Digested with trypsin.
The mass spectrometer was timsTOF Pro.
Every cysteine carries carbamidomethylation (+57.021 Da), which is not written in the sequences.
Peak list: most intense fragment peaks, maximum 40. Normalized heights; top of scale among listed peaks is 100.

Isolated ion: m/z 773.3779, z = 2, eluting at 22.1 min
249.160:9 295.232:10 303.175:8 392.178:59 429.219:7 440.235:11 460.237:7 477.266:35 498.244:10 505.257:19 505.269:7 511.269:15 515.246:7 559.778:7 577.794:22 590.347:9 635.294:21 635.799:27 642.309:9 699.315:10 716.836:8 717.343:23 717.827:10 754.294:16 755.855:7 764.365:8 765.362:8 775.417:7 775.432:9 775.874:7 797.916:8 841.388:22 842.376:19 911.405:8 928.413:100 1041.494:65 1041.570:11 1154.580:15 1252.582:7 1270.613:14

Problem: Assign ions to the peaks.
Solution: 249.16 (a2), 303.18 (y2), 392.18 (b3), 440.24 (y3), 477.27 (a4), 505.26 (b4), 511.27 (y4), 577.79 (y10(2+)), 716.84 (y12(2+)), 841.39 (y7), 928.41 (y8), 1041.49 (y9), 1154.58 (y10), 1252.58 (y11-NH3)

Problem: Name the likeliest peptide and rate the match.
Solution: IYDILSSENAHQR (prob. 99%)